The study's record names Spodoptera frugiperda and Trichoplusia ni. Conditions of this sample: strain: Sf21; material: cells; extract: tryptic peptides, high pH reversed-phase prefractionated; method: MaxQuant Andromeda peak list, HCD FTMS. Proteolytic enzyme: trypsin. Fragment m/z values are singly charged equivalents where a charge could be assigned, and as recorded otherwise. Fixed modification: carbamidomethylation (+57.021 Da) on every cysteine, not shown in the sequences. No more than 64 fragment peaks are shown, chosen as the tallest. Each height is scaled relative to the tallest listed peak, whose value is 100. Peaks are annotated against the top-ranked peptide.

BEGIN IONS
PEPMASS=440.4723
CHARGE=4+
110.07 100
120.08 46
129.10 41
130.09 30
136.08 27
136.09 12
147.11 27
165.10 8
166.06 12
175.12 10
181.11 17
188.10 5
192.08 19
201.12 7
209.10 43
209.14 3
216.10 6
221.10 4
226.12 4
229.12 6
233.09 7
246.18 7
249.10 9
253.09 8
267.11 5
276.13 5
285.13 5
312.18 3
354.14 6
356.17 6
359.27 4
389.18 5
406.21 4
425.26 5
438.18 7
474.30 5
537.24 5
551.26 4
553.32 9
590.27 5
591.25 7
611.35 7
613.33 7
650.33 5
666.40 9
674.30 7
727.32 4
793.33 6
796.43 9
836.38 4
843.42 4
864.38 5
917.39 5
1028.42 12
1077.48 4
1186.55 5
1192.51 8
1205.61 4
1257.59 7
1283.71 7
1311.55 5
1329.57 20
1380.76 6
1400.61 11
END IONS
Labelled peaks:
  147.11 y1 +K
  246.18 y2 +V
  359.27 y3 +L
  611.35 y5 +HD
  796.43 y7 +GQ
  209.10 b2 +AH
  356.17 b3 +F
  727.32 b6 +QNE
  864.38 b7 +H
  1400.61 b12
  129.10 y1-H2O
  130.09 y1-NH3
  181.11 a2
  836.38 a7
  201.12 int(DL-CO)
  229.12 int(DL)
  253.09 int(HD)
  276.13 int(FQ)
  285.13 int(HF)
  438.18 int(GQHD)
  110.07 immonium H
  120.08 immonium F
ID: AHFQNEHVGQHDLVK [99%]
Modified residues: none
Elemental formula: C77H115N25O23
Monoisotopic mass: 1757.8598 Da
Matched intensity: 56%
Bond coverage: 9 of 14
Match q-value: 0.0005
Order taken from the database: A1-H2, Q4-E6, G9-Q10, H11-D12